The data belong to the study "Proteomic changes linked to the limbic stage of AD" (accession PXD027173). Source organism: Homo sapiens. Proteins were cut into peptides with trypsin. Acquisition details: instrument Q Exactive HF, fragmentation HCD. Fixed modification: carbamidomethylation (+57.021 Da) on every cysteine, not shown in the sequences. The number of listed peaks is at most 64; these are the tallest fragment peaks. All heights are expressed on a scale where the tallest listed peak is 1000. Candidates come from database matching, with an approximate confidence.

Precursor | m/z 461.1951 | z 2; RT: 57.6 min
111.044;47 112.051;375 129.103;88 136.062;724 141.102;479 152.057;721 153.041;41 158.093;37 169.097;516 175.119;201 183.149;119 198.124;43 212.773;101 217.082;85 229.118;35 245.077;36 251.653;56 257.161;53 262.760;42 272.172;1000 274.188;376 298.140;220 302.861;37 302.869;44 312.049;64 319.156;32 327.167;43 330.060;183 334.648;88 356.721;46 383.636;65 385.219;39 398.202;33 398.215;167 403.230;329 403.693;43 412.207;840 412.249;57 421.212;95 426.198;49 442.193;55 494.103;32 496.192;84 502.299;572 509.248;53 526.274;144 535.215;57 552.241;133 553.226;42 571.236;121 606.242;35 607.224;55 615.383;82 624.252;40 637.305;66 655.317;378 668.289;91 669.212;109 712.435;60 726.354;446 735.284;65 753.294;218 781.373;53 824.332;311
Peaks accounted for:
141.10 → a2
158.09 → y1-NH3
169.10 → b2
175.12 → y1
272.17 → y2
298.14 → b3
398.20 → a4
398.22 → y4-H3PO4
412.21 → parent-H3PO4 2+
426.20 → b4
496.19 → y4
526.27 → y5-H3PO4
552.24 → b6-H3PO4
606.24 → y5-H2O
607.22 → y5-NH3
624.25 → y5
655.32 → y6-H3PO4
726.35 → y7-H3PO4
735.28 → y6-H2O
753.29 → y6
824.33 → y7
Peptide: PAEQGS[+79.9663]PR
ID confidence: 0.99
Mods: phosphorylation on S6
Elemental formula: C34H57N12O16P
Calculated monoisotopic mass: 920.3753 Da
Precursor mass error: +0.4 ppm
Backbone bonds with an ion: 6 of 7
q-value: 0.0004
Organism: Homo sapiens